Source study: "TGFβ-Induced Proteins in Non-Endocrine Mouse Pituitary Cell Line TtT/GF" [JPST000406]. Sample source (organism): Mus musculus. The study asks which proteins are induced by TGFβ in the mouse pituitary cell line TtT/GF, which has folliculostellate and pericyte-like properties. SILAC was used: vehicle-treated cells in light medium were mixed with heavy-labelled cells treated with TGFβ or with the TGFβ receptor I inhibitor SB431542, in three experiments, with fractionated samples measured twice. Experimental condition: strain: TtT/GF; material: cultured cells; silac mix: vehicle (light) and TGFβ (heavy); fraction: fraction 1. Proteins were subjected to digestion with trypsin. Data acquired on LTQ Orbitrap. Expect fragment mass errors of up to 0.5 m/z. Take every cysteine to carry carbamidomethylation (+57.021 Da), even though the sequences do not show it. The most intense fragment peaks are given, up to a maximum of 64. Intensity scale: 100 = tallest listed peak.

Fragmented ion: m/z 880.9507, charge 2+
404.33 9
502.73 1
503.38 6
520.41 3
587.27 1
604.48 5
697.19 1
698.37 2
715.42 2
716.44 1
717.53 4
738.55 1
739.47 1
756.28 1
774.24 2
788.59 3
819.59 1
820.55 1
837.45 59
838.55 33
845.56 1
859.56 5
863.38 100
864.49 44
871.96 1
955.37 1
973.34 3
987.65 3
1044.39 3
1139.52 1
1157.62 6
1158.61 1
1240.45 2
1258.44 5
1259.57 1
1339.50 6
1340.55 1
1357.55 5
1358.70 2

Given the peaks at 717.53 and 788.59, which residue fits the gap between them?
A gap of 71.06 fits alanine (A), residue mass 71.04.

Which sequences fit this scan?
TEEDEGLQAALTVPGPK[Label:13C(6)]
Assignment confidence: confident, 99%
Could also be: none

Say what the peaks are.
404.33 y(4)+, 503.38 y(5)+ +V, 604.48 y(6)+ +T, 717.53 y(7)+ +L, 788.59 y(8)+ +A, 859.56 y(9)+ +A, 987.65 y(10)+ +Q, 973.34 b(9)+, 1044.39 b(10)+ +A, 1258.44 b(12)+ +LT, 1357.55 b(13)+ +V, 1339.50 b(13)-H2O+, 1259.57 b(12)+ 13C, 1358.70 b(13)+ 13C

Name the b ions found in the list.
b9, b10, b12 and b13.

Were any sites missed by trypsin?
None present.

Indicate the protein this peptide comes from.
Nestin (Nes, Q6P5H2), residues 1459 to 1475.